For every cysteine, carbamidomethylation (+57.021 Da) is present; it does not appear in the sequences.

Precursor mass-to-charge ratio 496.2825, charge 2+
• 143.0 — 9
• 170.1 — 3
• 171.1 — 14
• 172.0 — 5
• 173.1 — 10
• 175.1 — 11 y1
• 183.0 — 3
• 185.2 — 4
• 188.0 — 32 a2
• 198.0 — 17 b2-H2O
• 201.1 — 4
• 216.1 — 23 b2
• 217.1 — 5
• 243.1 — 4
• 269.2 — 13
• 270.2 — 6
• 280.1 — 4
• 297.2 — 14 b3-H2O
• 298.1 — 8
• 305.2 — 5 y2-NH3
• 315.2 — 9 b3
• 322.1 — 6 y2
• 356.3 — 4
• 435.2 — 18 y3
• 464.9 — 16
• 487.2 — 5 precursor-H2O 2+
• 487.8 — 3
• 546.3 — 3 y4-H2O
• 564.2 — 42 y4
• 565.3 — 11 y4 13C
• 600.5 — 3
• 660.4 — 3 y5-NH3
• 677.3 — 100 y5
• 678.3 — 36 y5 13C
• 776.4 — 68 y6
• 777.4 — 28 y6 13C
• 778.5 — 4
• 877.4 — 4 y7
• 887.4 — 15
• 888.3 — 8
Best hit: NTVLELFR (firm)
Modified residues: none; Chemical formula: C45H74N12O13; Intensity explained: 75%; From protein: Pseudouridine synthase (HMPREF0389_00758, D6GPY4); Order not fixed by the main ion series: none

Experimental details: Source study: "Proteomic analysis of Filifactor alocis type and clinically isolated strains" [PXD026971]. The sample was obtained from Filifactor alocis. The study compares the whole proteomes of a Filifactor alocis reference strain and nine clinical oral isolates by label-free quantification, in triplicate cultures per strain. Strains carrying the RTX toxin gene ftxA are compared with strains lacking it. The sample: material: cells; medium: fastidious anaerobe agar; time: 3 days; extract: tryptic digest (PreOmics iST). Cleavage enzyme: trypsin. The peptide ions were fragmented by HCD; the mass spectrometer was Orbitrap Fusion. Expect fragment mass errors of up to 0.5 m/z.